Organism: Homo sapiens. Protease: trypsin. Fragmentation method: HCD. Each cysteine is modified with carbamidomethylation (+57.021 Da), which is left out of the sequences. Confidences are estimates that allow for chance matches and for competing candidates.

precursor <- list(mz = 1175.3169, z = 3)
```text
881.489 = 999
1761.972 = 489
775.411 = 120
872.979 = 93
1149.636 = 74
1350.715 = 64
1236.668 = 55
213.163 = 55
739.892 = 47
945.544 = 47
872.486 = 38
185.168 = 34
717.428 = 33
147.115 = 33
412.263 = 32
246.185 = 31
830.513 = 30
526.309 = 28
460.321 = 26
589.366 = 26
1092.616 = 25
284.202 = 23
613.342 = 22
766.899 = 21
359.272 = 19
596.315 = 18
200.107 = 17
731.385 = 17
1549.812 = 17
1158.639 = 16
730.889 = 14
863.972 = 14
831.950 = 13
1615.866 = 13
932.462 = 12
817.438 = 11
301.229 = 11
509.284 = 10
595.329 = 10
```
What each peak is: 147.115 is y1, 246.185 is y2, 359.272 is y3, 460.321 is y4, 589.366 is y5, 717.428 is y6
Peptide: ARLGVQAFADALLIIPKVLAQNAGYDPQETLVK isolated at M+1 - uncertain, 40%; ARLGVQAFADALLIIPKVLAQN[Deamidated]AGYDPQETLVK - outside chance, 5%; ARLGVQAFADALLIIPKVLAQ[Deamidated]NAGYDPQETLVK - outside chance, 5%; ARLGVQ[Deamidated]AFADALLIIPKVLAQNAGYDPQETLVK - outside chance, 5%